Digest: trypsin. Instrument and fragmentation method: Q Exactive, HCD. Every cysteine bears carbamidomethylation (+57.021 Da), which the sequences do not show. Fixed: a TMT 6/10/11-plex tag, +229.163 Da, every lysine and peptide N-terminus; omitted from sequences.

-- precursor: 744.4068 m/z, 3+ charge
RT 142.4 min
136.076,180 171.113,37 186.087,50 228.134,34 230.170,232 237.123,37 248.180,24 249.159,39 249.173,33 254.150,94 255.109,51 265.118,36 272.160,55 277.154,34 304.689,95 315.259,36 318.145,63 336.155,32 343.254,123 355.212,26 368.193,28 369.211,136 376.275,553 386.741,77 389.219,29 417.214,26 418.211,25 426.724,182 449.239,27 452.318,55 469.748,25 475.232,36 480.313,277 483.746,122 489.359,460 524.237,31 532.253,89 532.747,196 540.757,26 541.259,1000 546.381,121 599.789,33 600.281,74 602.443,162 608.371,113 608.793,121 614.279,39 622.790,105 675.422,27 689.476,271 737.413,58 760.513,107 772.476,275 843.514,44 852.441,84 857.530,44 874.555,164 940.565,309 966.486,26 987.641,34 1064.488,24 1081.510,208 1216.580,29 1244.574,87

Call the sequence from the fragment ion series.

A neutral mass of 2230.199 Da follows from the precursor at m/z 744.4068 with charge 3+.

Take water plus a proton (19.018) as the start and read the y series from the C-terminus:
y1 376.275: +357.257 = K(+229.16)
y2 489.359: +113.084 = L/I
y3 602.443: +113.084 = L/I
y4 689.476: +87.033 = S
y5 760.513: +71.037 = A
y6 874.555: +114.042 = N
y7 987.641: +113.086 = L/I
Delta (MH+ - last y): 1243.56 = residues left unassigned

b series, N-terminal end first, starting from the mass of a proton (1.007):
b1 343.254: +342.247 = L/I with the terminal +229.16
b2 480.313: +137.059 = H
b3 608.371: +128.058 = Q
b4 737.413: +129.042 = E
b5 852.441: +115.028 = D
b6 966.486: +114.045 = N
b7 1081.510: +115.024 = D
b8 1244.574: +163.064 = Y

The peptide LHQEDNDYINASLIK is the match, with a theoretical mass of 2230.200 Da. These steps cannot tell L from I.

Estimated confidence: 0.99
Interpreted peaks: 136.076 immonium Y; 186.087 int(NA); 228.134 int(IN); 230.170 tag ion; 249.159 int(YI-CO); 254.150 int(ASL-H2O); 272.160 int(ASL); 277.154 int(YI); 304.689 b3 2+; 315.259 a1; 343.254 b1; 369.211 b4 2+; 376.275 y1; 418.211 b5-NH3 2+; 426.724 b5 2+; 452.318 a2; 475.232 b6-NH3 2+; 480.313 b2; 483.746 b6 2+; 489.359 y2; 532.253 b7-H2O 2+; 532.747 b7-NH3 2+; 541.259 b7 2+; 602.443 y3; 608.371 b3; 614.279 b8-NH3 2+; 622.790 b8 2+; 689.476 y4; 737.413 b4; 760.513 y5; 852.441 b5; 857.530 y6-NH3; 874.555 y6; 966.486 b6; 987.641 y7; 1064.488 b7-NH3; 1081.510 b7; 1216.580 a8; 1244.574 b8